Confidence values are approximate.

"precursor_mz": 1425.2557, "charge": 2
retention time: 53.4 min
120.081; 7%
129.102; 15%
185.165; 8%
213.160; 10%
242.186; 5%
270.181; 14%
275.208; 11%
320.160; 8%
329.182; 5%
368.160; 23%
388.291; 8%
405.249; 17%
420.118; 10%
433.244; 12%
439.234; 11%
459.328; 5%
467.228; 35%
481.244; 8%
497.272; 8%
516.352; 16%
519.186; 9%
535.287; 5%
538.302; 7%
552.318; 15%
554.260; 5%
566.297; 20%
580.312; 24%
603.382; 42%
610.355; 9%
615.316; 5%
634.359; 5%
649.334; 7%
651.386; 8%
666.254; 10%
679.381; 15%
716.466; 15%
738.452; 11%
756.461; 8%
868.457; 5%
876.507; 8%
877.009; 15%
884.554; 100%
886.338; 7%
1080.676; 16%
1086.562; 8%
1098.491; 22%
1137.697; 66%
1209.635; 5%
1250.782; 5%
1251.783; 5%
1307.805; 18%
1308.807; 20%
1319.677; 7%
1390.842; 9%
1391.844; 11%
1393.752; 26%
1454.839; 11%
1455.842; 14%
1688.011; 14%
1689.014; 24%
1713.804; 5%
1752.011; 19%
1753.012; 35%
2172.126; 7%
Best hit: IVGYFVSGC(+57.02)DPSIM(+15.99)GIGPVPAISGALKK (0.99)
Modifications: carbamidomethylation on C9 and oxidation on M14 | Molecular formula: C129H209N31O37S2 | Matched intensity: 80% | From protein: 3-ketoacyl-CoA thiolase, mitochondrial (ACAA2, P42765) | Residues: 279-306 | Species: Homo sapiens | Order not shown by the fragments: I1-V2, S7-D10, P11-I13, P18-V19, P20-A21
Ion assignments:
120.081,Imm-F
129.102,y1-H2O
185.165,a2
213.160,b2
242.186,a3
270.181,b3
275.208,y2
320.160,VGY internal
329.182,AISG internal
368.160,GYF internal
388.291,y3
405.249,a4
420.118,SGC(+57.02)D internal
433.244,b4
459.328,y4
467.228,VGYF internal
497.272,PAISGA internal
516.352,y5
552.318,a5
580.312,b5
603.382,y6
615.316,PSIM(+15.99)GI internal
651.386,a6
679.381,b6
716.466,y7
876.507,y18(2+)
877.009,y18(2+) isotope
884.554,y9
1080.676,y11
1098.491,b10
1137.697,y12
1250.782,y13
1251.783,y13 isotope
1307.805,y14
1308.807,y14 isotope
1390.842,y15-CH4SO
1391.844,y15-CH4SO isotope
1454.839,y15
1455.842,y15 isotope
1688.011,y18-CH4SO
1689.014,y18-CH4SO isotope
1752.011,y18
1753.012,y18 isotope

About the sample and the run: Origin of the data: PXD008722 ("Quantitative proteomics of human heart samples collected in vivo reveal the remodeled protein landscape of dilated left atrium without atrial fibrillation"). Biological source: Homo sapiens. The sample: material: right atrium biopsy; clinical group: mitral valve regurgitation; fraction: 6. Digested with trypsin. Run on Q Exactive, fragmented with HCD.